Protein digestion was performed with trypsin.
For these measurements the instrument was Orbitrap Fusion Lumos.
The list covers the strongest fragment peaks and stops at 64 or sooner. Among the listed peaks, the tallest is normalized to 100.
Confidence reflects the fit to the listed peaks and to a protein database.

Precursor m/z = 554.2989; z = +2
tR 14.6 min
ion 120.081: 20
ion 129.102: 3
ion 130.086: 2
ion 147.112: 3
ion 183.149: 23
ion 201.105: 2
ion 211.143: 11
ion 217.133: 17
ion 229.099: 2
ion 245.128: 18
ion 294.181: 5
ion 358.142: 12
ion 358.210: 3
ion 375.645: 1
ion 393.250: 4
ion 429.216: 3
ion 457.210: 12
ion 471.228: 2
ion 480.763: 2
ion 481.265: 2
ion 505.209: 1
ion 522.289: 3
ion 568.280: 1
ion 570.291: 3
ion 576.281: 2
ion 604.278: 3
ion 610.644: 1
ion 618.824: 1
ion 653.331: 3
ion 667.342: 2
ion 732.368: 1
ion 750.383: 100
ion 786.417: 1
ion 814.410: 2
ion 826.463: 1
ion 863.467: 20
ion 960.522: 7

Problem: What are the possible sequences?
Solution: FPLPMEVFK
Match confidence: 0.99

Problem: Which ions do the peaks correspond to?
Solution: 750.38 -> y6, 183.15 -> internal PL-CO, 120.08 -> Imm-F, 863.47 -> y7, 245.13 -> b2, 217.13 -> a2, 457.21 -> internal PMEV, 358.14 -> internal PME, 211.14 -> internal PL, 960.52 -> y8, 294.18 -> y2, 393.25 -> y3, 604.28 -> internal PMEVF, 129.10 -> y1-H2O, 522.29 -> y4, 147.11 -> y1, 653.33 -> y5, 358.21 -> b3, 130.09 -> y1-NH3, 229.10 -> internal PM, 471.23 -> internal LPME, 201.11 -> internal PM-CO, 481.27 -> y8++ isotope, 480.76 -> y8++, 667.34 -> internal PLPMEV, 814.41 -> b7, 732.37 -> y6-H2O, 786.42 -> a7, 568.28 -> internal PLPME

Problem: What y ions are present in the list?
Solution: y1, y2, y3, y4, y5, y6, y7 and y8.

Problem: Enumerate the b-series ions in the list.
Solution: b2, b3 and b7.

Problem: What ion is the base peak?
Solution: For m/z 750.383, the assignment is y6: the last 6 residues (PMEVFK), charge 1+.